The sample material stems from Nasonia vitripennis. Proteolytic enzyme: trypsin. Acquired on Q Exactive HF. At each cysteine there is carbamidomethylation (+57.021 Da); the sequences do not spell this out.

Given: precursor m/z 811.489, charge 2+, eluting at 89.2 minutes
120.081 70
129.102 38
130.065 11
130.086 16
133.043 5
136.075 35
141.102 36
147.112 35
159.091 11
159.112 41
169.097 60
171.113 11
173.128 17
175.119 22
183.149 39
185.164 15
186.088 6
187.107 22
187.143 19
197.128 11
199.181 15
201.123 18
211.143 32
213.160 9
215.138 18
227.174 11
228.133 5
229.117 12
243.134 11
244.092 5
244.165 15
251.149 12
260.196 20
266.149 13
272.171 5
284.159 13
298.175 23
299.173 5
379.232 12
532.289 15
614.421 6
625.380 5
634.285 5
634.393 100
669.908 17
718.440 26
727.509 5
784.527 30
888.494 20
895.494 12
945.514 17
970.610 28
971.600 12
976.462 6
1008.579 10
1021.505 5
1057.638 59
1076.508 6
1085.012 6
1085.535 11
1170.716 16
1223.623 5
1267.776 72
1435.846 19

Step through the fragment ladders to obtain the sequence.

The precursor at m/z 811.489, charge 2+, has a neutral mass of 1620.963 Da.

Beginning at water plus a proton (19.018), read the y ions from the C-terminus:
y1 147.112: +128.094 = K
y2 260.196: +113.084 = L/I
y(n) 614.421: +354.225 = a stretch of undetermined residues
y(n) 727.509: +113.088 = L/I
y(n) 784.527: +57.018 = G
y(n) 970.610: +186.083 = W
y(n) 1057.638: +87.028 = S
y(n) 1170.716: +113.078 = L/I
y(n) 1267.776: +97.060 = P
y(n) 1435.846: +168.070 = possibly A + P (order not shown)
Between the last y ion and the whole peptide (MH+): 186.12 = a stretch of undetermined residues

Stepping through the b ions from the N-terminus, beginning from a proton (1.007):
b2 187.107: +186.100 = possibly S + V (order not shown)
b3 284.159: +97.052 = P

Given the precursor mass, the b ion at 284.159 and the y ion at 1267.776 break bonds that are 71.04 apart: A

Partial sequence: <186.100>PAPLSWGL<354.225>LK. L = Leu or Ile.

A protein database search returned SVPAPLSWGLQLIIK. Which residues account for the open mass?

186.100 = SV (calculated 186.100)
354.225 = QLI (calculated 354.227)
Whole peptide: calculated 1620.960 Da, measured 1620.963.

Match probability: 99%
Labelled peaks: 129.102 -> y1-H2O; 130.086 -> y1-NH3; 147.112 -> y1; 159.091 -> Imm-W; 159.112 -> a2; 169.097 -> b2-H2O; 171.113 -> int(GL); 173.128 -> int(LS-CO); 183.149 -> int(PL-CO); 187.107 -> b2; 197.128 -> int(VP); 199.181 -> int(LI-CO); 201.123 -> int(LS); 211.143 -> int(PL); 227.174 -> int(LI); 260.196 -> y2; 266.149 -> b3-H2O; 284.159 -> b3; 298.175 -> int(PLS); 299.173 -> int(GLQ); 379.232 -> int(PAPL); 614.421 -> y5; 625.380 -> y11-H2O^2; 634.393 -> y11^2; 669.908 -> y12^2; 718.440 -> y13^2; 727.509 -> y6; 784.527 -> y7; 970.610 -> y8; 1057.638 -> y9; 1170.716 -> y10; 1267.776 -> y11; 1435.846 -> y13